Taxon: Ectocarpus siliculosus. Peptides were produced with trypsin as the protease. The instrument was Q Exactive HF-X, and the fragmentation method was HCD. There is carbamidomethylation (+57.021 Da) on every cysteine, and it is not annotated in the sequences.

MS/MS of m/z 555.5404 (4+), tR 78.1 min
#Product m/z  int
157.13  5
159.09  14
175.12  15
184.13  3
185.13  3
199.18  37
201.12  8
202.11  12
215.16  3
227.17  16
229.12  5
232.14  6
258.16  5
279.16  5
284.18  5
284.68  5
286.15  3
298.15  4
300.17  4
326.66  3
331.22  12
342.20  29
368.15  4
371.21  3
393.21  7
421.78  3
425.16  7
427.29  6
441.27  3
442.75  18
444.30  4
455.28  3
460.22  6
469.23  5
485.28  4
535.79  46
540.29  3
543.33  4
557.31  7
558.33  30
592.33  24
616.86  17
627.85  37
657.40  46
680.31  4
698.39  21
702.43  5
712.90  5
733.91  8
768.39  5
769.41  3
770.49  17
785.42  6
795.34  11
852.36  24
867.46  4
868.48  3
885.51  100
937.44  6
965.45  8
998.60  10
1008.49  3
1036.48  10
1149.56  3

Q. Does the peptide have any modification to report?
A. No modification to report.

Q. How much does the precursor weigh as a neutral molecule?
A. Mass (neutral) 2218.132 Da, computed as (m/z − 1.00728) × 4.

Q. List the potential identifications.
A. GDRFFGDGLALWVVEPERR
Confidence: almost certain

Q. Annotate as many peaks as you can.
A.
- 535.79: y8++
- 627.85: y10++
- 852.36: b8
- 592.33: y9++
- 442.75: y7++
- 175.12: y1
- 159.09: imm(W)
- 795.34: b7
- 1036.48: b10
- 965.45: b9
- 557.31: y4
- 393.21: y6++
- 937.44: a9
- 785.42: y6
- 712.90: y12++
- 279.16: y4++
- 768.39: y6-NH3
- 680.31: b6
- 1008.49: a10
- 540.29: y4-NH3
- 371.21: ALW internal
- 1149.56: b11

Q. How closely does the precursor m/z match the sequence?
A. The error is +1.9 ppm relative to the theoretical m/z of 555.5394.

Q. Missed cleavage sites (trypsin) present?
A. missed=2; after R3 and R18.

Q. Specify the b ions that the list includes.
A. b6, b7, b8, b9, b10 and b11.